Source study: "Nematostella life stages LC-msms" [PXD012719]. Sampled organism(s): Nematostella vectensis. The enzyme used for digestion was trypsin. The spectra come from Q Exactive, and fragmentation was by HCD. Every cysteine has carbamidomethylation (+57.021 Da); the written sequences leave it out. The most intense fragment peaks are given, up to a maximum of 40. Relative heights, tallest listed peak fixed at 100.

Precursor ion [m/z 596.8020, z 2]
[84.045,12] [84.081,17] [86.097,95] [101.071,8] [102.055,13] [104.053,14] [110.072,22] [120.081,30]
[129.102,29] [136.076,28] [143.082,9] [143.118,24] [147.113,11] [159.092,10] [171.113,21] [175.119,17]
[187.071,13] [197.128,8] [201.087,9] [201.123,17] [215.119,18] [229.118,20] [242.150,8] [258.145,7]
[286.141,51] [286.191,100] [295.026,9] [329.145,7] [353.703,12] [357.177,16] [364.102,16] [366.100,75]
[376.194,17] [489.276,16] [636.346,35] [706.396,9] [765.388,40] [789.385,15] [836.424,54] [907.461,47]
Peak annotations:
- 175.12: y1 +R
- 376.19: y3 +NS
- 489.28: y4 +I
- 636.35: y5 +F
- 765.39: y6 +E
- 836.42: y7 +A
- 907.46: y8 +A
- 187.07: b2 +AD
- 286.14: b3 +V
- 357.18: b4 +A
- 258.15: a3
- 143.08: AA internal
- 143.12: VA-CO internal
- 171.11: VA internal
- 201.09: AE internal
- 242.15: VAA internal
- 84.05: imm. E-H2O
- 86.10: imm. L/I
- 102.06: imm. E
- 120.08: imm. F
Top candidate: ADVAAEFINSR
Confidence: 99%
Modified residues: none; Monoisotopic mass: 1191.5884 Da; Precursor mass error: +0.9 ppm; Matched intensity: 54%; Neutral mass: 1191.589 Da; Residues the ladder does not order: A1-D2, N9-S10